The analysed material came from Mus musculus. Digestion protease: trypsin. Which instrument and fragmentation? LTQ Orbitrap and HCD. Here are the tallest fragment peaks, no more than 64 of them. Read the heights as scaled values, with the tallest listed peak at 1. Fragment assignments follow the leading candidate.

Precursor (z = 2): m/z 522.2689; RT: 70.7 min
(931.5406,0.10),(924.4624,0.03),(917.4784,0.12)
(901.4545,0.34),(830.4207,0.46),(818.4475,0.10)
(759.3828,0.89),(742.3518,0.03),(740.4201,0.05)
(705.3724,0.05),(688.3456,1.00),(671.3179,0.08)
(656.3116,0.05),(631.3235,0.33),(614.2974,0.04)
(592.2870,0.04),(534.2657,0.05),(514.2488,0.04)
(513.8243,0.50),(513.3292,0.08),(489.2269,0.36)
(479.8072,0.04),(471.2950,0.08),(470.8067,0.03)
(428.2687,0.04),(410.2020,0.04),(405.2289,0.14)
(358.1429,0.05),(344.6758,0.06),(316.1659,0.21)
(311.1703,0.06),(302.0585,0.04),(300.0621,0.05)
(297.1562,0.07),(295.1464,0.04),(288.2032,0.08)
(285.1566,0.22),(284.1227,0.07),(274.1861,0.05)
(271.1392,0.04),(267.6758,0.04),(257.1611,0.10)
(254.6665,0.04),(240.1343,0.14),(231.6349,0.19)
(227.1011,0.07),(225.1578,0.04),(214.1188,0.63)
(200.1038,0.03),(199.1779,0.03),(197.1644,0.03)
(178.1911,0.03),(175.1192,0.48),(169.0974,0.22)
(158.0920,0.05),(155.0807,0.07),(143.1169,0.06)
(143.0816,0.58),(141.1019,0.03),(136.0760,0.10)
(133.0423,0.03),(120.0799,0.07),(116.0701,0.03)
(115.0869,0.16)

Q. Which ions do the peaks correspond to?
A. 175.12 -> y1 +R, 274.19 -> y2 +V, 405.23 -> y3 +M, 534.27 -> y4 +E, 631.32 -> y5 +P, 316.17 -> y5++, 688.35 -> y6 +G, 344.68 -> y6++, 759.38 -> y7 +A, 830.42 -> y8 +A, 901.45 -> y9 +A, 143.08 -> b2 +AA, 214.12 -> b3 +A, 285.16 -> b4 +A, 158.09 -> y1-NH3, 257.16 -> y2-NH3, 614.30 -> y5-NH3, 671.32 -> y6-NH3, 742.35 -> y7-NH3, 115.09 -> a2, 155.08 -> internal-GP, 200.10 -> internal-AAG, 227.10 -> internal-PE, 271.14 -> internal-AAAG, 284.12 -> internal-GPE, 297.16 -> internal-AAGP, 358.14 -> internal-PEM

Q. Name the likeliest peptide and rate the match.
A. AAAAAGPEMVR (confidence 99%)

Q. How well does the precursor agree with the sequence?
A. Calc. m/z 522.2688, error +0.3 ppm.